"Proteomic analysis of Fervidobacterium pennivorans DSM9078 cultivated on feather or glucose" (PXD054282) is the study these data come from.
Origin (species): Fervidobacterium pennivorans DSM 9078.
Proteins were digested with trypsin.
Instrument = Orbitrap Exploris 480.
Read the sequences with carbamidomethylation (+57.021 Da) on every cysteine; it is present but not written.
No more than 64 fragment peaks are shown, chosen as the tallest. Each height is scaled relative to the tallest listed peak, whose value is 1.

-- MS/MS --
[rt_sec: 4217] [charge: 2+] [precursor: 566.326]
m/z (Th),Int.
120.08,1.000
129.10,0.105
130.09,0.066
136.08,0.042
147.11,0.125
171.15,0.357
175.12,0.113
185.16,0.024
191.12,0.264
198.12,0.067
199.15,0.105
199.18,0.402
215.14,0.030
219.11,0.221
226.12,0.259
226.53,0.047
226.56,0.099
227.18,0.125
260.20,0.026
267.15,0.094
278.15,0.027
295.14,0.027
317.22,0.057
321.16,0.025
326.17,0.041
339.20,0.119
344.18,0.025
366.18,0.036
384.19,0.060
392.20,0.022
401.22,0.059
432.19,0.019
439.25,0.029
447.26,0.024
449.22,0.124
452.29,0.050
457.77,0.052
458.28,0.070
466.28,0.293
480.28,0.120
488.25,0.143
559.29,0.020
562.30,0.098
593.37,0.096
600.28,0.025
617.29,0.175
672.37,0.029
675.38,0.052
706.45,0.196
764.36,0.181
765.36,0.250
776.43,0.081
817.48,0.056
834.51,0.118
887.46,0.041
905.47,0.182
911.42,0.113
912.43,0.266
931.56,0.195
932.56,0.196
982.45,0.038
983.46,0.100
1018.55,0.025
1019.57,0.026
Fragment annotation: {"129.10": "y1-H2O", "130.09": "y1-NH3", "147.11": "y1", "199.18": "a2", "227.18": "b2", "278.15": "y2", "392.20": "y3", "432.19": "y4-NH3", "439.25": "b4-H2O", "449.22": "y4", "562.30": "y5", "675.38": "y6", "776.43": "y7", "887.46": "y8-H2O", "905.47": "y8", "1018.55": "y9"}
Best hit: LIETLIGNMK
Match probability: 0.99
Molecular formula: C50H90N12O15S
Monoisotopic mass: 1130.6369 Da
Matched intensity: 20%
Cleavages seen: 9 of 9
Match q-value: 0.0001
Stretches of unproven order: none
Apparently also in the isolation window: FAFFESPER (2+), giving y1 175.12, b2 219.11, b3 366.18, y3 401.22, y4 488.25, y5 617.29, y6 764.36, y7 911.42, y8 982.45